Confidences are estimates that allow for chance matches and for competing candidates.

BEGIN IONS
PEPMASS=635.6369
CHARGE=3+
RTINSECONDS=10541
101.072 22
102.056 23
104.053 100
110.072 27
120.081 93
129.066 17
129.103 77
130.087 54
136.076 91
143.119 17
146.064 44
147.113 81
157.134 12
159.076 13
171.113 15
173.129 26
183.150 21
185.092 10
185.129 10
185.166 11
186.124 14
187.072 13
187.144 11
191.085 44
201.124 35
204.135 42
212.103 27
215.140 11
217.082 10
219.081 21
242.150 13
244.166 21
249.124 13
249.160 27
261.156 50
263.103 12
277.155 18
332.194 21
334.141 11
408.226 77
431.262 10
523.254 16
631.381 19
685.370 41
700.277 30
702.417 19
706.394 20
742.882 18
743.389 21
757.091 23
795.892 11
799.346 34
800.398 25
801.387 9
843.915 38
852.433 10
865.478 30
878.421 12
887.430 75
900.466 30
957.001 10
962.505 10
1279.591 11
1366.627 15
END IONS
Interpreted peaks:
104.05,immonium M
120.08,immonium F
129.10,y1-H2O
130.09,y1-NH3
136.08,immonium Y
143.12,int(GI-CO)
147.11,y1
171.11,int(GI)
186.12,y2-H2O
191.09,a2
204.14,y2
219.08,b2
249.16,int(LY-CO)
261.16,y3
263.10,int(DF)
277.16,int(LY)
408.23,y4
523.25,y5
685.37,y12 2+
742.88,y13 2+
743.39,y13 2+ isotope
800.40,y14 2+
843.92,y15 2+
878.42,y16-H2O 2+
887.43,y16 2+
Suggested sequence: MSSDDGIRMLYLDFGGK [secure]
Modifications: none
Monoisotopic mass: 1903.8808 Da
Protein match: Beta-1-syntrophin (SNTB1, Q13884)
Location: 488-504
Organism: Homo sapiens
Residues the ladder does not order: G6-L12

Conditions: Source species: Homo sapiens. Sample conditions: method: Q Exactive, LC-MS/MS. Enzyme: trypsin. Dissociation method: HCD.